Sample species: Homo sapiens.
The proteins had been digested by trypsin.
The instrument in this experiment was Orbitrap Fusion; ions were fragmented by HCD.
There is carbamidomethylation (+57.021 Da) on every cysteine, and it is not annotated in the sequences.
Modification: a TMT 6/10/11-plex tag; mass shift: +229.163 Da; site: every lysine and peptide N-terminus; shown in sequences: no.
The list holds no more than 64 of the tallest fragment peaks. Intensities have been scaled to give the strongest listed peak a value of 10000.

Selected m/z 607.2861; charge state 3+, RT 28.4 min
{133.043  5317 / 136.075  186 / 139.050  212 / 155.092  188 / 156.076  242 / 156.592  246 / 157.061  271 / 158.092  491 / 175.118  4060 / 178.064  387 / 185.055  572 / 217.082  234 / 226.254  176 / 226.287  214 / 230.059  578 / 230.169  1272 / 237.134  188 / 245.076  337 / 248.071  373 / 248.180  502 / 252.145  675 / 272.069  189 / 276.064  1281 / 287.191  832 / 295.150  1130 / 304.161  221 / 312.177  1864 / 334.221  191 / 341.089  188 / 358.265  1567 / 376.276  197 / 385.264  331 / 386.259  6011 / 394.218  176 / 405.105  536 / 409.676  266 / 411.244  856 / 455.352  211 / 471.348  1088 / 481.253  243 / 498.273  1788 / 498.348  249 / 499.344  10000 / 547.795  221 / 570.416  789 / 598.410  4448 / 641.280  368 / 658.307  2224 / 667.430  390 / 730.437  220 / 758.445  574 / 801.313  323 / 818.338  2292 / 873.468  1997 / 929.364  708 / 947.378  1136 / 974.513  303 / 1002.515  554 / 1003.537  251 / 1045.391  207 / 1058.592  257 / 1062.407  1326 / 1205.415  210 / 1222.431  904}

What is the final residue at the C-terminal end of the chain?
That is arginine (R).

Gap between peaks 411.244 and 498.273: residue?
gap=87.029; residue=serine (S); residue mass=87.032

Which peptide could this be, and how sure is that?
GVLVCDECCSVHR
Confidence: high

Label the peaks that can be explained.
133.043	imm(C(cam))
156.592	y2^2
158.092	y1-NH3
175.118	y1
217.082	internal DE-CO
230.059	internal CS-H2O
230.169	tag ion
237.134	internal VH
245.076	internal DE
248.071	internal CS
276.064	internal CD
287.191	b1
295.150	y2-NH3
312.177	y2
358.265	a2
386.259	b2
394.218	y3-NH3
405.105	internal CDE
409.676	y6^2
411.244	y3
471.348	a3
481.253	y4-NH3
498.273	y4
499.344	b3
570.416	a4
598.410	b4
641.280	y5-NH3
658.307	y5
758.445	b5
801.313	y6-NH3
818.338	y6
873.468	b6
929.364	y7-H2O
947.378	y7
974.513	a7
1002.515	b7
1062.407	y8
1205.415	y9-NH3
1222.431	y9

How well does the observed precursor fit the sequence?
theoretical_mz=607.2865; error=-0.7 ppm.

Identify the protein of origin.
ARF GTPase-activating protein GIT1 (GIT1, Q9Y2X7), residues 27 to 39.

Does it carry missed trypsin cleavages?
No.

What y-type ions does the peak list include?
y1, y2, y3, y4, y5, y6, y7, y8 and y9.